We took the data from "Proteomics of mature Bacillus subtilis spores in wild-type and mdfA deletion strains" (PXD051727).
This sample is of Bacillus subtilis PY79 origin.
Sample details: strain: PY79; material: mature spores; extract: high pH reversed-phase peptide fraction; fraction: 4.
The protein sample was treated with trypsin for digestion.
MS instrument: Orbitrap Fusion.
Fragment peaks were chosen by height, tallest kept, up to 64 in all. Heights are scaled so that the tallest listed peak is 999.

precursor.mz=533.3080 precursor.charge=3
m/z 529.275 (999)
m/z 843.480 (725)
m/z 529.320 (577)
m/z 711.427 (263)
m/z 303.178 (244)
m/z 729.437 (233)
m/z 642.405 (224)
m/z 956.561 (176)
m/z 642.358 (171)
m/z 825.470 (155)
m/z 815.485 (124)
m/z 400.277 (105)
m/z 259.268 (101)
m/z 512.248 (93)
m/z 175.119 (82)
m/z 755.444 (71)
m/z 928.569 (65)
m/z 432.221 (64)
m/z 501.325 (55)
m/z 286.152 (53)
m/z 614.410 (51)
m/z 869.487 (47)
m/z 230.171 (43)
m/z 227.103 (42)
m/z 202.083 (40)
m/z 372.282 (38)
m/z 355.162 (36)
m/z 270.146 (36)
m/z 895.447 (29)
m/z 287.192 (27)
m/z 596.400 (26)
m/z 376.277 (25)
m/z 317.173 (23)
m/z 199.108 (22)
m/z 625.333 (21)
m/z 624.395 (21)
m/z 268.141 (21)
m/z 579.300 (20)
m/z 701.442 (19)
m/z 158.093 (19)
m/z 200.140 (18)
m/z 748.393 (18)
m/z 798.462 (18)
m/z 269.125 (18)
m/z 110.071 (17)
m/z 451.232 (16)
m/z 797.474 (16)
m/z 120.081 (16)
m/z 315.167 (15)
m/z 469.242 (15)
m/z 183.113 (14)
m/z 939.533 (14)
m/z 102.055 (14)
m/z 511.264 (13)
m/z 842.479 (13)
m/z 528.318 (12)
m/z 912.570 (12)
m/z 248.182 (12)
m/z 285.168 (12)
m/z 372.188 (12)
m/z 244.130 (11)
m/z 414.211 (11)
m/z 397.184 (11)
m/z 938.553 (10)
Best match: [+229.1629]-GIEISNLLPEQR (0.99)
Mods: a TMT 6/10/11-plex tag on the N-terminus
Molecular formula: C67[13C]4H121N18[15N]O22
Theoretical neutral mass: 1596.9038 Da
Matched intensity: 90%
Assigned peaks: y4 (529.275) | b6 (843.480) | b3 (529.320) | b5-H2O (711.427) | y2 (303.178) | b5 (729.437) | b4 (642.405) | b7 (956.561) | y5 (642.358) | b6-H2O (825.470) | a6 (815.485) | b2 (400.277) | y4-NH3 (512.248) | y1 (175.119) | y6 (755.444) | a7 (928.569) | y3 (432.221) | a3 (501.325) | y2-NH3 (286.152) | a4 (614.410) | y7 (869.487) | intact tag (230.171) | internal PE (227.103) | internal SN (202.083) | a2 (372.282) | internal PEQ (355.162) | b1 (287.192) | internal PE-CO (199.108) | y5-NH3 (625.333) | b4-H2O (624.395) | a5 (701.442) | y1-NH3 (158.093) | internal ISN (315.167) | b7-NH3 (939.533) | E immonium (102.055) | y4-H2O (511.264) | y2-H2O (285.168) | y3-H2O (414.211) | b7-H2O (938.553)